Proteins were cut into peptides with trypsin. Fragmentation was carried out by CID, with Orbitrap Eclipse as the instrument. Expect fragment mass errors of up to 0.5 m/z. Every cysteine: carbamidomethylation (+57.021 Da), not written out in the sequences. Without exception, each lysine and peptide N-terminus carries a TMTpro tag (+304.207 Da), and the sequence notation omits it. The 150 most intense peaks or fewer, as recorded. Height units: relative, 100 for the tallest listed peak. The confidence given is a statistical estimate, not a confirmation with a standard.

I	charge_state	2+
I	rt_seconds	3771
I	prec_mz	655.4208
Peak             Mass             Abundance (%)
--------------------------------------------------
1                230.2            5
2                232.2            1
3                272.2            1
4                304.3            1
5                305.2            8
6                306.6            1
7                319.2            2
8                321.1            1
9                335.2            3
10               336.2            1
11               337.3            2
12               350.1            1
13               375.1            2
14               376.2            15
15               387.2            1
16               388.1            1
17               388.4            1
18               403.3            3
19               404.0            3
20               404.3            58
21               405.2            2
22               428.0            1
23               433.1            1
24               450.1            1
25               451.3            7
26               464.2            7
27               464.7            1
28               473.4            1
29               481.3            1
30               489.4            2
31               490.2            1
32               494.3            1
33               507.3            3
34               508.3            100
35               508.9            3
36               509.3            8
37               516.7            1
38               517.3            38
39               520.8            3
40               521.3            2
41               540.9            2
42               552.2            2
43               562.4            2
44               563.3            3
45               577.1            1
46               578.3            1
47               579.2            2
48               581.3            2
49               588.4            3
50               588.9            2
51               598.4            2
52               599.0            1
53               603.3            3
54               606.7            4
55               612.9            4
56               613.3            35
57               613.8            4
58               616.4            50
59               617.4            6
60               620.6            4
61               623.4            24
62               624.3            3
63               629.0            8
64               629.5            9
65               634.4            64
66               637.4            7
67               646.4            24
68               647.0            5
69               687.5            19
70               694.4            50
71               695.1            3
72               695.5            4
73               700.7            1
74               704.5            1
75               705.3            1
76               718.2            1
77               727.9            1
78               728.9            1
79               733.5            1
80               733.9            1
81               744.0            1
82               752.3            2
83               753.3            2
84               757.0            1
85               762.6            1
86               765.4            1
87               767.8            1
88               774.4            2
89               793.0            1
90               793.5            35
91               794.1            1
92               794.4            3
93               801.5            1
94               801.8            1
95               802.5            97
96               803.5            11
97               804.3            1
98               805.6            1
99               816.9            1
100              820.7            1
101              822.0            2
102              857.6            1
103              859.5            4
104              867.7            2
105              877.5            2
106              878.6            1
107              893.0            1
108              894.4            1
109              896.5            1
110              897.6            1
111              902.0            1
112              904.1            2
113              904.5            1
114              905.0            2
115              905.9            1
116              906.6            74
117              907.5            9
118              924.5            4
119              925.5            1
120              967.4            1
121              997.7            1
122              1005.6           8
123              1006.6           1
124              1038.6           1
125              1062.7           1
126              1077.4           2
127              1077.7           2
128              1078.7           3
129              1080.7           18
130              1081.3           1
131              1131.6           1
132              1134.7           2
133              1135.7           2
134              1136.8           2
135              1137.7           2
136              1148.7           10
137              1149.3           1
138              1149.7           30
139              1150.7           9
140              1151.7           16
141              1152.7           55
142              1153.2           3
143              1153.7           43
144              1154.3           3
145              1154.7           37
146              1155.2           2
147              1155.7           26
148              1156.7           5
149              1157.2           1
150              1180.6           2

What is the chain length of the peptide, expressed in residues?
7 residues long.

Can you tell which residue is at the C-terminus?
Lysine [K].

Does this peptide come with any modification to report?
None.

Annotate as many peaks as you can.
y2 (508.3), b5 (802.5), y6 (906.6), b1 (404.3), y4 (694.4), b3 (616.4), b2 (517.3), y5 (793.5), precursor-H2O 2+ (646.4), y3 (623.4), b4 (687.5), a1 (376.2), b5 iso1 (803.5), y6 iso1 (907.5), y1 (451.3), b3 iso1 (617.4), b6 (859.5), y3 iso1 (624.3), a3 (588.4), a2 (489.4), b1 iso1 (405.2)

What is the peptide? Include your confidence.
VLVADGK
Match confidence: 99%

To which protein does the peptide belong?
Signal recognition particle receptor FtsY (ftsY, A0A291QGP8), residues 252 to 258.

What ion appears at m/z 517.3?
The ion b2 accounts for m/z 517.3: the first 2 residues (VL), charge 1+.

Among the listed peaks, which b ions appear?
b1, b2, b3, b4, b5 and b6.